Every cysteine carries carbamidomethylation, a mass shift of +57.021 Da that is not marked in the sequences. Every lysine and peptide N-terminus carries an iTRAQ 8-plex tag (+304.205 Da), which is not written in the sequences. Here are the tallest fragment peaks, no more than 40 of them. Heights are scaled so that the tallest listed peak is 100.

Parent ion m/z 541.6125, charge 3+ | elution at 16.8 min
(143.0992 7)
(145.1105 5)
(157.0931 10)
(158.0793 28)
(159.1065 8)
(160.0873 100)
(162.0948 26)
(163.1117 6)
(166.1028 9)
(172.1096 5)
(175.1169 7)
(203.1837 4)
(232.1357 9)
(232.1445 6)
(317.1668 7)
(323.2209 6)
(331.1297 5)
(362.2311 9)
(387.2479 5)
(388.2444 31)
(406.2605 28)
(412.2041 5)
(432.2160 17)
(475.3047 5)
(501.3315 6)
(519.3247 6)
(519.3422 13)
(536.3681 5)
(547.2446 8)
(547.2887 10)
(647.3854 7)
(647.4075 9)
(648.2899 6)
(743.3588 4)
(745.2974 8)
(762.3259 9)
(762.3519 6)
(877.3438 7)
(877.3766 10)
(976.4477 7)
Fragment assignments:
- 175.1169: y1
- 232.1445: y2
- 406.2605: b1
- 432.2160: y4
- 501.3315: b2-H2O
- 519.3422: b2
- 547.2446: y5
- 647.4075: b3
- 648.2899: y6
- 745.2974: y7-NH3
- 762.3259: y7
- 877.3766: y8
- 976.4477: y9
Candidate: TIQVDNTDAEGR
Probability: 99%
Lower-ranked matches: none
Calculated mass: 1621.8214 Da
Precursor mass error: -3.5 ppm
Cleavages seen: 10 of 11
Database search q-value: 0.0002
Protein's organism: Mus musculus

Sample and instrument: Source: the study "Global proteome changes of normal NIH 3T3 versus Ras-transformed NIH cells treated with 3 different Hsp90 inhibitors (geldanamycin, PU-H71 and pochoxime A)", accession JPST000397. Taxonomy: Mus musculus. Recorded for this sample: material: cultured fibroblast cells; time: 24 h treatment; medium: DMEM with 10% fetal bovine serum; mixed in run: normal NIH-3T3 and Ras-transformed NIH-3T3 cells treated with vehicle (DMSO), geldanamycin, PU-H71 or pochoxime A. The protein sample was treated with trypsin for digestion. Measurements were performed with TripleTOF 5600 as the instrument.